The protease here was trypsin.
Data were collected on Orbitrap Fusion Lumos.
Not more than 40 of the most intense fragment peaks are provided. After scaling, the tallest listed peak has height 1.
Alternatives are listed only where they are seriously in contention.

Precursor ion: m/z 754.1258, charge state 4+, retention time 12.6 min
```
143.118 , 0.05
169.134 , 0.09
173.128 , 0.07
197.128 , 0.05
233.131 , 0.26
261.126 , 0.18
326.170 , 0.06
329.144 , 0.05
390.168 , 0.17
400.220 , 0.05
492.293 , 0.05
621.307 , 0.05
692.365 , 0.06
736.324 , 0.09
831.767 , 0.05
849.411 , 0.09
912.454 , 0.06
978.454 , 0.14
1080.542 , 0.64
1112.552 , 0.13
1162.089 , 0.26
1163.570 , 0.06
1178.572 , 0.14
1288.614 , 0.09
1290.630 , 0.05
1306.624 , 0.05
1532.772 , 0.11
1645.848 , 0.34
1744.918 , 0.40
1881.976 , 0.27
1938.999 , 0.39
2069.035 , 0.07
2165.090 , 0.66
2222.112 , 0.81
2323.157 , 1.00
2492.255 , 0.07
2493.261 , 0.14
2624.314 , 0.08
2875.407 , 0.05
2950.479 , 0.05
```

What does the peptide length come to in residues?
27 residues in total.

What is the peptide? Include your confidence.
M[+15.9949]LEMGITGPEGHVLSRPEELEAEAVFR (99%)

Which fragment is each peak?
[(492.293, "y4"), (692.365, "y6"), (1532.772, "y13"), (1645.848, "y14"), (1744.918, "y15"), (1881.976, "y16"), (1938.999, "y17"), (2165.090, "y19"), (2222.112, "y20"), (2323.157, "y21"), (1162.089, "y21 2+"), (2493.261, "y23"), (831.767, "y23 3+"), (2624.314, "y24"), (261.126, "b2"), (390.168, "b3"), (197.128, "b2-CH4SO"), (326.170, "b3-CH4SO"), (233.131, "a2")]